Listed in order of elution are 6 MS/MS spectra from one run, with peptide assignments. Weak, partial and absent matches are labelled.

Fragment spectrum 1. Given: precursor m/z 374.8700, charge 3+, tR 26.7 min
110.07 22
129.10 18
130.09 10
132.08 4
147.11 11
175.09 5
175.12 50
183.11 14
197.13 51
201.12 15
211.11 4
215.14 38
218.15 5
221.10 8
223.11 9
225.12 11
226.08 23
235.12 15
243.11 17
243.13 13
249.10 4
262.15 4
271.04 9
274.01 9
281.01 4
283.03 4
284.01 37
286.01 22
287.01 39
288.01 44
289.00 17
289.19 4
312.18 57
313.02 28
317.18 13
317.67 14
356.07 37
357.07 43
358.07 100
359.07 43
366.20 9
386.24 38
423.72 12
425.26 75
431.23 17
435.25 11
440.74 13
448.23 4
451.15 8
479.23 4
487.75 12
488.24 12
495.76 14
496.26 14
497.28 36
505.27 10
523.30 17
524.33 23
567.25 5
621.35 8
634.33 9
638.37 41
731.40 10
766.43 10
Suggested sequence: IQ(deam)NQNVIHR
Reliability: almost certain
Other candidates: none close
Explained peaks: [(110.07, "imm. H"), (175.12, "y1"), (215.14, "a2"), (225.12, "b2-H2O"), (243.13, "b2"), (312.18, "y2"), (425.26, "y3"), (440.74, "y7 2+"), (524.33, "y4"), (638.37, "y5"), (766.43, "y6")]

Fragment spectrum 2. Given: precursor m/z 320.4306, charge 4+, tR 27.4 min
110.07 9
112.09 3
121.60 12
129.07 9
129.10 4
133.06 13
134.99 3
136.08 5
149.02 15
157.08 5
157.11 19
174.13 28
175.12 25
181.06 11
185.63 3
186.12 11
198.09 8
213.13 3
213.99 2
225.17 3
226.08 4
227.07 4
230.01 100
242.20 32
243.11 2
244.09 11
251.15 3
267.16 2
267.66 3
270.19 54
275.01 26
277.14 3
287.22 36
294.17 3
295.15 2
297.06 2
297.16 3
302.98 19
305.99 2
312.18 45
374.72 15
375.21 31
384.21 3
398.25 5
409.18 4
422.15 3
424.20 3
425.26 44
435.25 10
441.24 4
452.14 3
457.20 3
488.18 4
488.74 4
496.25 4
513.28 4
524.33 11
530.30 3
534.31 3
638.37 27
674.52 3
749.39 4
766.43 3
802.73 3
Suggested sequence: RIQN(deam)QNVIHR
Reliability: almost certain
Other candidates: none close
Explained peaks: [(110.07, "imm. H"), (112.09, "imm. R-NH3"), (157.11, "y1-H2O"), (175.12, "y1"), (213.13, "y3 2+"), (242.20, "a2"), (243.11, "internal QN"), (244.09, "internal QN(deam)"), (251.15, "internal IH"), (270.19, "b2"), (294.17, "y2-H2O"), (295.15, "y2-NH3"), (312.18, "y2"), (375.21, "y6-NH3 2+"), (398.25, "b3"), (425.26, "y3"), (441.24, "y7 2+"), (496.25, "b4-NH3"), (513.28, "b4"), (524.33, "y4"), (638.37, "y5"), (749.39, "y6-NH3"), (766.43, "y6")]

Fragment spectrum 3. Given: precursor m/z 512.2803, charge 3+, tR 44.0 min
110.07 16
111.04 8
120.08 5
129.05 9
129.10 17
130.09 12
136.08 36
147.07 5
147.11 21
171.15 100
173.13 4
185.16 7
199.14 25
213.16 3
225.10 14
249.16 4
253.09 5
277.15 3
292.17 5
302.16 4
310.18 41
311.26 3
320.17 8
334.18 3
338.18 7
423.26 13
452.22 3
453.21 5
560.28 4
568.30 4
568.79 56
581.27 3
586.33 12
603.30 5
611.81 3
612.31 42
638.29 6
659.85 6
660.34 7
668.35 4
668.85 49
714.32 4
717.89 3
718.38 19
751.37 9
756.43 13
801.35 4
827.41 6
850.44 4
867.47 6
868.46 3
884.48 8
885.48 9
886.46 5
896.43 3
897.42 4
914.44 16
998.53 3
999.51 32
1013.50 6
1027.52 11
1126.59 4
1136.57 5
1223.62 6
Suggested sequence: VVLSHN(deam)QGLYLYK
Reliability: about even
Other candidates: VVLSHNQ(deam)GLYLYK - about even
The peaks do not settle the modification site.
Explained peaks (top candidate): [(110.07, "imm. H"), (129.10, "y1-H2O"), (130.09, "y1-NH3"), (136.08, "imm. Y"), (147.11, "y1"), (171.15, "a2"), (185.16, "internal VL-CO"), (199.14, "b2"), (213.16, "internal VL"), (225.10, "internal SH"), (249.16, "internal LY-CO"), (253.09, "internal HN(deam)"), (277.15, "internal LY"), (292.17, "y2-H2O"), (310.18, "y2"), (320.17, "internal LSH-H2O"), (334.18, "internal GLY"), (338.18, "internal LSH"), (423.26, "y3"), (453.21, "internal LSHN(deam)"), (560.28, "y9-NH3 2+"), (568.79, "y9 2+"), (586.33, "y4"), (603.30, "y10-H2O 2+"), (612.31, "y10 2+"), (659.85, "y11-H2O 2+"), (660.34, "y11-H2O 2+ 13C"), (668.85, "y11 2+"), (718.38, "y12 2+"), (756.43, "y6"), (867.47, "y7-NH3"), (884.48, "y7"), (999.51, "y8"), (1136.57, "y9"), (1223.62, "y10")]

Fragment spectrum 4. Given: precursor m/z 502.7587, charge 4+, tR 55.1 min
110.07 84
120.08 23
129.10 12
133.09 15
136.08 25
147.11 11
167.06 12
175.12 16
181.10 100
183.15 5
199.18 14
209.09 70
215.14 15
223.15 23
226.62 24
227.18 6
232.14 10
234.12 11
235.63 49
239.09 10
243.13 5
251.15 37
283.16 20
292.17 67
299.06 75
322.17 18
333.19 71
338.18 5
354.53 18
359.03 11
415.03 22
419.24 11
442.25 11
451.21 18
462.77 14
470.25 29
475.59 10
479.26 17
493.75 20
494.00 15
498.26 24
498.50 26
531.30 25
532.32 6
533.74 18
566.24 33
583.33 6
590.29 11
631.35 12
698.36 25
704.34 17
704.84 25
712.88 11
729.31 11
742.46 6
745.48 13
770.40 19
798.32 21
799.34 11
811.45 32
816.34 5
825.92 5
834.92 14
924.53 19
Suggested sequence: (ac)-SPLEDYSLHIIDLHTGR
Reliability: almost certain
Other candidates: none close
Explained peaks: [(110.07, "imm. H"), (136.08, "imm. Y"), (175.12, "y1"), (199.18, "internal II-CO"), (209.09, "b2-H2O"), (215.14, "internal LE-CO"), (223.15, "internal LH-CO"), (226.62, "y4-H2O 2+"), (227.18, "internal II"), (232.14, "y2"), (235.63, "y4 2+"), (243.13, "internal LE"), (251.15, "internal LH"), (283.16, "y5-H2O 2+"), (292.17, "y5 2+"), (322.17, "b3-H2O"), (333.19, "y3"), (338.18, "internal SLH"), (354.53, "y9 3+"), (451.21, "b4-H2O"), (462.77, "y8 2+"), (470.25, "y4"), (475.59, "y12 3+"), (479.26, "internal HIID"), (498.26, "precursor-H2O 4+"), (498.50, "precursor-NH3 4+"), (531.30, "y9 2+"), (533.74, "b9-H2O 2+"), (566.24, "b5-H2O"), (583.33, "y5"), (590.29, "b10-H2O 2+"), (631.35, "y11 2+"), (698.36, "y6"), (704.34, "b12-H2O 2+"), (704.84, "b12-H2O 2+ 13C"), (712.88, "y12 2+"), (729.31, "b6-H2O"), (770.40, "y13 2+"), (811.45, "y7"), (816.34, "b7-H2O"), (825.92, "y14-H2O 2+"), (834.92, "y14 2+"), (924.53, "y8")]

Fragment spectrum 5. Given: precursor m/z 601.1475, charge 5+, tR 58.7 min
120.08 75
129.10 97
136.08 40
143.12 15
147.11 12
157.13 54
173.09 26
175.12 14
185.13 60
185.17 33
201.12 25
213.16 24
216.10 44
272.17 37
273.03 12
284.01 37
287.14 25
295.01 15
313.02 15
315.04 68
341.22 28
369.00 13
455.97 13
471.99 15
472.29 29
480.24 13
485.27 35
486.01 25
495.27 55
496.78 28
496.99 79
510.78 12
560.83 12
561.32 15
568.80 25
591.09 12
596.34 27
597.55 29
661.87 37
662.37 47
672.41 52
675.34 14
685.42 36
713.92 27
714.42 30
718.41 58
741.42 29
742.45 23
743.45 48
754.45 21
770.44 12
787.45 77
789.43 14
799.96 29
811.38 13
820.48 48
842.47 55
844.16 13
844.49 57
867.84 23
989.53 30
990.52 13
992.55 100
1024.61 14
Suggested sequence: LATNAAVTVLRVDQIIMAKPAGGPKPPSGK via the M+1 peak
Reliability: highly likely
Other candidates: none close
Explained peaks: [(129.10, "y1-H2O"), (147.11, "y1"), (157.13, "a2"), (185.13, "b2"), (287.14, "internal ATN"), (485.27, "y5"), (496.78, "y11 2+"), (560.83, "y12 2+"), (596.34, "y13 2+"), (597.55, "precursor-NH3 5+"), (661.87, "y14 2+"), (662.37, "y14 2+ 13C"), (718.41, "y15 2+"), (787.45, "y23 3+"), (820.48, "y24 3+"), (844.16, "y25 3+"), (844.49, "y25 3+ 13C"), (867.84, "y26 3+"), (992.55, "y11")]

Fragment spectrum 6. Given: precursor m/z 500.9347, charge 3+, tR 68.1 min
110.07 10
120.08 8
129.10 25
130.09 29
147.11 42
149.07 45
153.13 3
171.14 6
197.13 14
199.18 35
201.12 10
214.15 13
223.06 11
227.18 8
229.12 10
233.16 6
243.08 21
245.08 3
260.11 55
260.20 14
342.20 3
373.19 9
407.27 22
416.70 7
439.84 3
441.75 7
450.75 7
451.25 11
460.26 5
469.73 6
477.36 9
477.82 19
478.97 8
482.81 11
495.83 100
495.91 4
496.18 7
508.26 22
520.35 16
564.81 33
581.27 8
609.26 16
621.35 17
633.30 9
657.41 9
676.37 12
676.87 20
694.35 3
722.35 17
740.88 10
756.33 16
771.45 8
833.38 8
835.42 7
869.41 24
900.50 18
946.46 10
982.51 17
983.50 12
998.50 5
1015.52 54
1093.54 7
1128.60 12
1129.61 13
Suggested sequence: MQLLDENHLFIK
Reliability: almost certain
Other candidates: none close
Explained peaks: [(110.07, "imm. H"), (120.08, "imm. F"), (129.10, "y1-H2O"), (130.09, "y1-NH3"), (147.11, "y1"), (199.18, "internal LL-CO"), (201.12, "internal LD-CO"), (227.18, "internal LL"), (229.12, "internal LD"), (243.08, "b2-NH3"), (245.08, "internal DE"), (260.11, "b2"), (260.20, "y2"), (342.20, "internal LLD"), (373.19, "b3"), (407.27, "y3"), (441.75, "y7-H2O 2+"), (450.75, "y7 2+"), (496.18, "internal DENH"), (508.26, "y8 2+"), (520.35, "y4"), (564.81, "y9 2+"), (621.35, "y10 2+"), (657.41, "y5"), (676.37, "y11-H2O 2+"), (676.87, "y11-NH3 2+"), (771.45, "y6"), (900.50, "y7"), (998.50, "y8-NH3"), (1015.52, "y8"), (1128.60, "y9"), (1129.61, "y9 13C")]

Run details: Source species: Homo sapiens. enzyme=trypsin. The experiment used HCD for fragmentation.